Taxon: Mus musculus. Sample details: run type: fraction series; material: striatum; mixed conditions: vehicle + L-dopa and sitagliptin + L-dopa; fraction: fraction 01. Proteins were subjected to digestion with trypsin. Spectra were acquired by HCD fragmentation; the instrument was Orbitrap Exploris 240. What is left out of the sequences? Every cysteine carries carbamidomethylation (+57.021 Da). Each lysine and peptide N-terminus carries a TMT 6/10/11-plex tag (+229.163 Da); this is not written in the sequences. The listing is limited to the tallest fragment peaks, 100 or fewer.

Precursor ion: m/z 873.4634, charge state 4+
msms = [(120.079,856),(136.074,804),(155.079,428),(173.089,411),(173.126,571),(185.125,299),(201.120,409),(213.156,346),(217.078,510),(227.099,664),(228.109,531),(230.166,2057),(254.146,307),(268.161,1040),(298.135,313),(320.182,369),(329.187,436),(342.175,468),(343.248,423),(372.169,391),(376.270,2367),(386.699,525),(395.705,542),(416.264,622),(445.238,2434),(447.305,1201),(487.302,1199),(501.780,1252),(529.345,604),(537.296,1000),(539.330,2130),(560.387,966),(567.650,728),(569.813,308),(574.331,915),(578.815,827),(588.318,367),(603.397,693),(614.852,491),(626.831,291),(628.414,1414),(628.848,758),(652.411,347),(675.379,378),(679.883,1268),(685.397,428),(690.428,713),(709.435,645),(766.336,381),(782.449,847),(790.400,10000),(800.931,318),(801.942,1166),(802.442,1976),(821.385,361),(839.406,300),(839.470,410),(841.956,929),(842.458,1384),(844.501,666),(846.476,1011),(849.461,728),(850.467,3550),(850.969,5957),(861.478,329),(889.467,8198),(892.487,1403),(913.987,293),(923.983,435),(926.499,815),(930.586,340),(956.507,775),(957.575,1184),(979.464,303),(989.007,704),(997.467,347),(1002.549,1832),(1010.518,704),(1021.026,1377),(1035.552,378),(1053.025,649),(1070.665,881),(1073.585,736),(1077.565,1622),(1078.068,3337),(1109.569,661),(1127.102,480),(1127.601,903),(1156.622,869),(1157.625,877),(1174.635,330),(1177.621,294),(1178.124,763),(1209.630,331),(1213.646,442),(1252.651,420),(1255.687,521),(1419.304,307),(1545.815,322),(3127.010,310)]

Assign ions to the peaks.
376.270 -> y1+ +K, 447.305 -> y2+ +A, 560.387 -> y3+ +L, 679.883 -> y10++, 801.942 -> y12++ +PF, 850.467 -> y13++ +P, 923.983 -> y14++ +M[Oxidation], 1053.025 -> y16++ +EE, 1109.569 -> y17++ +L, 1209.630 -> y19++ +TV, 416.264 -> b2+ +SV, 487.302 -> b3+ +A, 574.331 -> b4+ +S, 675.379 -> b5+ +T, 790.400 -> b6+ +D, 889.467 -> b7+ +V, 1002.549 -> b8+ +L, 1073.585 -> b9+ +A, 1174.635 -> b10+ +T, 841.956 -> y13-NH3++, 1021.026 -> y16-CH4SO++, 1077.565 -> y17-CH4SO++, 1177.621 -> y19-CH4SO++, 1156.622 -> b10-H2O+, 1255.687 -> b11-H2O+, 861.478 -> a7+, 342.175 -> internal PPF, 372.169 -> internal LEE, 120.079 -> immonium F, 230.166 -> tag ion, 802.442 -> y12++ isotope, 842.458 -> y13-NH3++ isotope, 850.969 -> y13++ isotope, 1078.068 -> y17-CH4SO++ isotope, 1157.625 -> b10-H2O+ isotope, 1178.124 -> y19-CH4SO++ isotope

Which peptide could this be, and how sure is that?
SVASTDVLATVLEEM[Oxidation]PPFPERESSILAK
Estimated confidence: high
Not ruled out: -

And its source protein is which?
AP-2 complex subunit alpha-1 (Ap2a1, P17426), residues 588 to 615.

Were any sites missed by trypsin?
Missed cleavages: 1; C-terminal to R21.

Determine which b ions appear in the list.
b2, b3, b4, b5, b6, b7, b8, b9 and b10.